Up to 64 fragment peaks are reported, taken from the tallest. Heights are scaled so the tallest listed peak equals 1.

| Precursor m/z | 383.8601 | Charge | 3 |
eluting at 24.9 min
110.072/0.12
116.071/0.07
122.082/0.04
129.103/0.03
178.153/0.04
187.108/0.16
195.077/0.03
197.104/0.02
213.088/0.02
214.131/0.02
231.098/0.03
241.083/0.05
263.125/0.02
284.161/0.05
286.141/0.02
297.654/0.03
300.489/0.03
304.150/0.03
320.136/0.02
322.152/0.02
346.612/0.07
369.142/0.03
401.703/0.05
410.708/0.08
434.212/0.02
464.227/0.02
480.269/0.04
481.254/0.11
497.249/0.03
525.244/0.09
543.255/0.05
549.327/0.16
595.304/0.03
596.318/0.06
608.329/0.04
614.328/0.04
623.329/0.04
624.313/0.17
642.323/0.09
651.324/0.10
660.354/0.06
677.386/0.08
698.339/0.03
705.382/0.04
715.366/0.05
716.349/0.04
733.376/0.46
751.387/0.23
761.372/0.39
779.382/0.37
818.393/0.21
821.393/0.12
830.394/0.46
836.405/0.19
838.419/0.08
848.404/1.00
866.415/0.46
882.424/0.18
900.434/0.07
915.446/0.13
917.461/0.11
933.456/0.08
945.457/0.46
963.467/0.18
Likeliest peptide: EEQRVHSPPA - confident, 99%
Mods: none
Chemical formula: C48H76N16O17
Bond coverage: 5 of 9
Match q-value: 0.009
Protein: Mini-chromosome maintenance complex-binding protein (MCMBP, Q9BTE3)
Organism: Homo sapiens
Measured neutral mass: 1148.558 Da
Order taken from the database: E1-R4, P9-A10
Assigned peaks: 848.404 -> b7-H2O; 866.415 -> b7; 945.457 -> b8-H2O; 761.372 -> b6-H2O; 779.382 -> b6; 751.387 -> a6; 963.467 -> b8; 624.313 -> b5-H2O; 187.108 -> y2; 110.072 -> immonium H; 642.323 -> b5; 525.244 -> b4-H2O; 838.419 -> a7; 284.161 -> y3; 543.255 -> b4; 241.083 -> b2-H2O; 614.328 -> a5; 480.269 -> internal RVHS; 369.142 -> b3-H2O; 231.098 -> a2; 322.152 -> internal HSP; 263.125 -> b4-H2O(2+)

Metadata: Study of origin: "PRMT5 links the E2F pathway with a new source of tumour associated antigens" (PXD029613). The sample is from Homo sapiens. The sample: strain: HCT116; material: colon cancer cells. The peptides were measured without protease digestion. Spectra were acquired on Orbitrap Fusion Lumos.